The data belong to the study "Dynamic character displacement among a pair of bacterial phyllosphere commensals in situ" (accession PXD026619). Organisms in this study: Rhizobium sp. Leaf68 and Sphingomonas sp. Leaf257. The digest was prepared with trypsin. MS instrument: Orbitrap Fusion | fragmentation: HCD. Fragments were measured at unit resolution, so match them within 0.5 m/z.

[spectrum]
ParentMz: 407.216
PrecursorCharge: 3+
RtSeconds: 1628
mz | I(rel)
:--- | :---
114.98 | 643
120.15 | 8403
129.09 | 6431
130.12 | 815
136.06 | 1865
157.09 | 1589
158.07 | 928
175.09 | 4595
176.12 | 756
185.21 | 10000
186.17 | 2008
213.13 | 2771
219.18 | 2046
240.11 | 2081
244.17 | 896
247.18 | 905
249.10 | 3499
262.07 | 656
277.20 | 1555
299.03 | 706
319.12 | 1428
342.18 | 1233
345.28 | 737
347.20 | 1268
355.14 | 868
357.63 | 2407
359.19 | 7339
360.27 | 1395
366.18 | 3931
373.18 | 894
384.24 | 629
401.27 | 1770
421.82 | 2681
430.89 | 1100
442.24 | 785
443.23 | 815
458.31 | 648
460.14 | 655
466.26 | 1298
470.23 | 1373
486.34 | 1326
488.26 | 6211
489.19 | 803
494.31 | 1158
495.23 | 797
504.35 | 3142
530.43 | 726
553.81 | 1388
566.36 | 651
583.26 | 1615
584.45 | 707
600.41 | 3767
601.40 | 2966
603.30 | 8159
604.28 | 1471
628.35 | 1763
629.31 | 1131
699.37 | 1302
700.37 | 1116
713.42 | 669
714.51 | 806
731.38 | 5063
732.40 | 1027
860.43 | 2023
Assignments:
120.15 → Imm-F
157.09 → y1-H2O+
175.09 → y1+
185.21 → a2+
213.13 → b2+
244.17 → y2-H2O+
262.07 → y2+
342.18 → b3-H2O+ or y3-NH3+
359.19 → y3+
366.18 → y6++
401.27 → prec-H2O+++
430.89 → y7++
470.23 → y4-H2O+
488.26 → y4+
504.35 → y8++
553.81 → y9++
603.30 → y5+
604.28 → y5+ M+1
713.42 → y6-H2O+
731.38 → y6+
860.43 → y7+
Hits:
- IVFEKDEPSR 0.99
Mods: none
Backbone bonds with an ion: 9 of 9
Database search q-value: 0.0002
Precursor neutral mass: 1218.626 Da